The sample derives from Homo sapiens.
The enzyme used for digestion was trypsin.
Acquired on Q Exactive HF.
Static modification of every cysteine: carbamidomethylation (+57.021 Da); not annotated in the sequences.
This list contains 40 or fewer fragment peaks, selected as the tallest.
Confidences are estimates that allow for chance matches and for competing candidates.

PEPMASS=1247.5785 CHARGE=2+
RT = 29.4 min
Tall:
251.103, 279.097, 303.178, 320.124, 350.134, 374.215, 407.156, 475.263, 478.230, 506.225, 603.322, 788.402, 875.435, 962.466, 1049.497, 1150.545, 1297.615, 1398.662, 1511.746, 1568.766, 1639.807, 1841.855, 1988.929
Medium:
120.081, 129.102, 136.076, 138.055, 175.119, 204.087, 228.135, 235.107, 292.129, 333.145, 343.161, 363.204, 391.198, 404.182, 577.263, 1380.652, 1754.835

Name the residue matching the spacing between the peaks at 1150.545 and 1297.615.
Difference 147.070, in line with phenylalanine (F) (residue mass 147.068).

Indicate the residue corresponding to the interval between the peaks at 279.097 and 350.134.
The peaks are 71.037 apart, matching alanine (A) with residue mass 71.037.

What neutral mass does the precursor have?
The calculation (m/z − 1.00728) × 2 returns 2493.142 Da.

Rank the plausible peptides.
DYAGVFSDAGLTFTSSSGQQTAQR (confidence 99%)

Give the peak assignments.
120.081 F immonium | 136.076 Y immonium | 175.119 y1 | 228.135 internal AGV | 235.107 internal YA | 251.103 a2 | 279.097 b2 | 292.129 internal YAG | 303.178 y2 | 350.134 b3 | 374.215 y3 | 391.198 internal YAGV | 407.156 b4 | 475.263 y4 | 478.230 a5 | 506.225 b5 | 603.322 y5 | 788.402 y7 | 875.435 y8 | 962.466 y9 | 1049.497 y10 | 1150.545 y11 | 1297.615 y12 | 1380.652 y13-H2O | 1398.662 y13 | 1511.746 y14 | 1568.766 y15 | 1639.807 y16 | 1754.835 y17 | 1841.855 y18 | 1988.929 y19

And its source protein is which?
Complement C3 (C3, P01024), residues 634 to 657.

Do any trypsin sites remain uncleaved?
Missed cleavages: none.

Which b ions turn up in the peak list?
b2, b3, b4 and b5.